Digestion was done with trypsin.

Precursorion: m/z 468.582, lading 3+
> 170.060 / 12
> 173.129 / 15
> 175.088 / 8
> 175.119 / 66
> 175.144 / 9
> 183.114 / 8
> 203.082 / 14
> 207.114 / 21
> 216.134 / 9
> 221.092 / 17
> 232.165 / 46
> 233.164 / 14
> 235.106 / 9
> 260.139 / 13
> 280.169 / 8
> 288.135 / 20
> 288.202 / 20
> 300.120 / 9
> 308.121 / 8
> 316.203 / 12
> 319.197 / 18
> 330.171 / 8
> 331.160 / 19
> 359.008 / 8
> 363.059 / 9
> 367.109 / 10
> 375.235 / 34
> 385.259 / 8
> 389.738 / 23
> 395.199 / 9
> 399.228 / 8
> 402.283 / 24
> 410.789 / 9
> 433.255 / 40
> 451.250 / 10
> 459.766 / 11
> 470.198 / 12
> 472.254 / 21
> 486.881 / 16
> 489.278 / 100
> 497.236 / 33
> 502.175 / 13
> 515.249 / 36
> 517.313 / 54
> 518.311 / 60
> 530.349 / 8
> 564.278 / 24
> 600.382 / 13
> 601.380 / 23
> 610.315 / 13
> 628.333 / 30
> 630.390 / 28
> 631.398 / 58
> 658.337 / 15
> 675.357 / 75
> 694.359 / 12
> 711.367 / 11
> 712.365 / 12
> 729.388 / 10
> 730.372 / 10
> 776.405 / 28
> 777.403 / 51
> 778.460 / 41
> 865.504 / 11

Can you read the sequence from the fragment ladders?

Precursor record: m/z 468.582 | charge 3+ | neutral mass 1402.724 Da.

y ions in order from the C-terminus, measured from water plus a proton (19.018):
y1 175.119: +156.101 = R
y2 288.202: +113.083 = L/I
y3 375.235: +87.033 = S
y4 489.278: +114.043 = N
y5 675.357: +186.079 = W
y6 776.405: +101.048 = T
Final y -> MH+: 627.33 = a stretch of undetermined residues

b fragments, read from the N-terminus, starting with one proton (1.007):
b2 216.134: +215.127 = a gap that fits K + S (order open)
b3 331.160: +115.026 = D
b5 515.249: +184.089 = a gap that fits P + S (order open)
b6 628.333: +113.084 = L/I
b7 729.388: +101.055 = T

Partial sequence: {215.127}D{184.089}LTWNSLR. L = Leu or Ile.

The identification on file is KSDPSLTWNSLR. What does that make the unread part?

KS accounts for the 215.127 gap (calc. 215.127).
PS accounts for the 184.089 gap (calc. 184.085).
Whole peptide: calculated 1402.720 Da, measured 1402.724.

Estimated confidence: 99%
Annotation: y1+ at 175.12, y2+ at 288.20, y3+ at 375.24, y4+ at 489.28, y5+ at 675.36, y6+ at 776.41, b2+ at 216.13, b3+ at 331.16, b5+ at 515.25, b6+ at 628.33, b7+ at 729.39, y4-NH3+ at 472.25, y5-NH3+ at 658.34, b5-H2O+ at 497.24, b6-H2O+ at 610.32, b7-H2O+ at 711.37, int. SDP at 300.12